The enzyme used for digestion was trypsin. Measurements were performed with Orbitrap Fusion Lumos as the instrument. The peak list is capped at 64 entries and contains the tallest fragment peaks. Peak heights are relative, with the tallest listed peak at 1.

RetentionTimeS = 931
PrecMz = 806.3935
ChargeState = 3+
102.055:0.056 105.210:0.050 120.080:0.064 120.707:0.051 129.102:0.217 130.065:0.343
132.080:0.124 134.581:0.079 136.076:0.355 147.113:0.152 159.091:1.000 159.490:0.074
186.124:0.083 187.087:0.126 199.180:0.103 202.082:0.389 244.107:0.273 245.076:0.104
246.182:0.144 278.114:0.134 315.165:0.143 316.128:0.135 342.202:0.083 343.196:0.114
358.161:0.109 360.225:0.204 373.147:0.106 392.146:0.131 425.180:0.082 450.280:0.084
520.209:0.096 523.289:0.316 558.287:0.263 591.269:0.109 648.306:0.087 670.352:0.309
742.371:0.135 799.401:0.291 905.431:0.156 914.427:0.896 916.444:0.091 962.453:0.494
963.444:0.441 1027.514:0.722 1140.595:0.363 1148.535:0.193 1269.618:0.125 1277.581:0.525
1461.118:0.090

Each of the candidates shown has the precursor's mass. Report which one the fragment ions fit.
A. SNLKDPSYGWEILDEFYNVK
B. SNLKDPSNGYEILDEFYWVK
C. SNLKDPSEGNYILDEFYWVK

A

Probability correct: 0.99
Fragment annotation: 102.055 -> imm. E, 120.080 -> imm. F, 129.102 -> y1-H2O, 136.076 -> imm. Y, 147.113 -> y1, 159.091 -> imm. W, 202.082 -> b2, 244.107 -> internal GW, 245.076 -> internal DE, 246.182 -> y2, 278.114 -> internal YN, 315.165 -> b3, 316.128 -> internal WE, 342.202 -> internal ILD, 343.196 -> y3-NH3, 358.161 -> internal LDE, 360.225 -> y3, 373.147 -> internal GWE, 392.146 -> internal DEF, 425.180 -> internal FYN, 523.289 -> y4, 558.287 -> b5, 670.352 -> y5, 742.371 -> b7, 799.401 -> y6, 905.431 -> b8, 914.427 -> y7, 962.453 -> b9, 1027.514 -> y8, 1140.595 -> y9, 1148.535 -> b10, 1269.618 -> y10, 1277.581 -> b11